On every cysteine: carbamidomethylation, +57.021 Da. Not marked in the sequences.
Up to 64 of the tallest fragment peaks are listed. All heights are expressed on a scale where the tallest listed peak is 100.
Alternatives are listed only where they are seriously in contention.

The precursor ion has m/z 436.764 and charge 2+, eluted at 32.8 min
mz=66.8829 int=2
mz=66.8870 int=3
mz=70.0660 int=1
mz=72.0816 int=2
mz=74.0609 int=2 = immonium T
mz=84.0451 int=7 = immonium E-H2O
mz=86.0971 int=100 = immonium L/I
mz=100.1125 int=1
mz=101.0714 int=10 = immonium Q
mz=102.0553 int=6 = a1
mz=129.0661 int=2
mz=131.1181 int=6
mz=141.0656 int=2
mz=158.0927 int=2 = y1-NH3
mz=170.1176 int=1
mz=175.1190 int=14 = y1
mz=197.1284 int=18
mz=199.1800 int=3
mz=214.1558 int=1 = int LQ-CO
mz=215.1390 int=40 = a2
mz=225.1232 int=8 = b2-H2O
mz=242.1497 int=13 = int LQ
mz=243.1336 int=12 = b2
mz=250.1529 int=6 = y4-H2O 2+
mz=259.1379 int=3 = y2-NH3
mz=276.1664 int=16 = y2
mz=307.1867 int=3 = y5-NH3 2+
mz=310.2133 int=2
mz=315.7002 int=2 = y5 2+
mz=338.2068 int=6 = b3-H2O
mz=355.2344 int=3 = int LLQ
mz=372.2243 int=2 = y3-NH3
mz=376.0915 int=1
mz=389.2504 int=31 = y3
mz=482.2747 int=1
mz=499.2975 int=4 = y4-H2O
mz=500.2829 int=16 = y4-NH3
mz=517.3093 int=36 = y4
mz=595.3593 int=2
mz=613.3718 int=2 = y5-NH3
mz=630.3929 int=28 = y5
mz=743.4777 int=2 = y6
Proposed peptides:
1) ELLQLTR | 0.99
Calculated mass: 871.5127 Da | Matched intensity: 89% | Backbone bonds with an ion: 6 of 6 | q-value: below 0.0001 | Source protein: Small ribosomal subunit protein uS2 (rpsB, B8GWS3) | Location: 134-140 | Neutral mass: 871.513 Da | Residues the ladder does not order: none

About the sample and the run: Derived from Caulobacter vibrioides. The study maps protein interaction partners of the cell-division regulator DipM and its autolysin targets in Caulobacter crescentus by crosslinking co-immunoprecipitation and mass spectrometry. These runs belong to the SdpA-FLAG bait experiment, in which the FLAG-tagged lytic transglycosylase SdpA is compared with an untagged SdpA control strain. Experimental condition: strain: NA1000 derivative; material: cells; extract: anti-FLAG co-immunoprecipitation after formaldehyde crosslinking. Enzymatic digestion was performed using trypsin. Spectra from Q Exactive Plus, fragmentation method HCD.